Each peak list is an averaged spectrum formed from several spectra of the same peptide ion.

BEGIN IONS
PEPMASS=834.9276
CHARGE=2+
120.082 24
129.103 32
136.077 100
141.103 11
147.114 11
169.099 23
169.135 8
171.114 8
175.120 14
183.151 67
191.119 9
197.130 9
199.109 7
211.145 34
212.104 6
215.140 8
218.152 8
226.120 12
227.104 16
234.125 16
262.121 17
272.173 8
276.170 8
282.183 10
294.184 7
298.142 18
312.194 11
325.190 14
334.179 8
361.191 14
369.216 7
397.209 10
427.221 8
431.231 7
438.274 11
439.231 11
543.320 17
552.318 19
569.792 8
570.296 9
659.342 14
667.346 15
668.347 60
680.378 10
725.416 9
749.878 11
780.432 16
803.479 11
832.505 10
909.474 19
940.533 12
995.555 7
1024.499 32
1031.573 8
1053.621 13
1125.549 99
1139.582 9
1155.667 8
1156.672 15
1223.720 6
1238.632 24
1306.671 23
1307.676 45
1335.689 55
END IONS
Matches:
- LGYPITDD[Methyl]LDIYTR: 95%
Modified residues: methylation on D8
Molecular formula: C76H117N17O25
Theoretical neutral mass: 1667.8407 Da
Share of listed intensity explained: 57%
Protein's organism: Escherichia coli
Residues whose order the peaks leave open: L1-G2
Fragment assignments: 175.120 = y1, 276.170 = y2, 439.231 = y3, 552.318 = y4, 667.346 = y5, 780.432 = y6, 909.474 = y7, 1024.499 = y8, 1125.549 = y9, 1238.632 = y10, 1335.689 = y11, 668.347 = y11++, 749.878 = y12++, 171.114 = b2, 334.179 = b3, 431.231 = b4, 659.342 = y11-H2O++, 183.151 = internal PI-CO, 197.130 = internal IT-H2O, 211.145 = internal PI, 215.140 = internal IT, 294.184 = internal PIT-H2O, 312.194 = internal PIT, 427.221 = internal PITD, 136.077 = imm. Y

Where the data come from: Taxonomy: Escherichia coli. Fragmentation technique: HCD.